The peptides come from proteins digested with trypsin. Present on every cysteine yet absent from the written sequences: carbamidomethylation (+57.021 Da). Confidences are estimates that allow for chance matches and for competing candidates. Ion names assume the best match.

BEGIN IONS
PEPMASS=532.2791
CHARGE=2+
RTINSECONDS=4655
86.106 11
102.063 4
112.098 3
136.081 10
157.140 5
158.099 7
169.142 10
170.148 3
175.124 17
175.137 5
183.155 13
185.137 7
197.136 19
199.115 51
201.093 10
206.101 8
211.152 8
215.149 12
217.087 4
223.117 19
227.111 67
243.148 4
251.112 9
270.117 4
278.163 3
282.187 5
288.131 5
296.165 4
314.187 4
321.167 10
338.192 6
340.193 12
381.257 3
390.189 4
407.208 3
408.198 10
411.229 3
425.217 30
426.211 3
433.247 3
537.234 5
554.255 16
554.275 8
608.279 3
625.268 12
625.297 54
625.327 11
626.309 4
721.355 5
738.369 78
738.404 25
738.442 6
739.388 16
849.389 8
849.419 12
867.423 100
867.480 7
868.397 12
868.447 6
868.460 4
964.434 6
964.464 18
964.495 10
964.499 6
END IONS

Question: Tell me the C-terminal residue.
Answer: R, that is, arginine.

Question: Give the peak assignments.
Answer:
mz,ion
425.22,y3 +SYR
554.26,y4 +E
625.30,y5 +A
738.37,y6 +L
867.42,y7 +E
964.46,y8 +P
407.21,y3-H2O
537.23,y4-NH3
608.28,y5-NH3
721.36,y6-NH3
849.42,y7-H2O

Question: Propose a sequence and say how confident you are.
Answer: VPELAESYR
P(correct): 99%
Not ruled out: none close

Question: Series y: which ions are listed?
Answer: y3, y4, y5, y6, y7 and y8.

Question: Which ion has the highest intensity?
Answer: What appears at m/z 867.423 is y7, namely the last 7 residues (ELAESYR), charge 1+.

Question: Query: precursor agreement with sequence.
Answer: The calculated m/z equals 532.2746; accordingly, the error equals +8.5 ppm.

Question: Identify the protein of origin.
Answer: Uncharacterized protein (BB406_06015, A0A1V3AR19, Helicobacter pylori), residues 139 to 147 (shared; other genes: 3).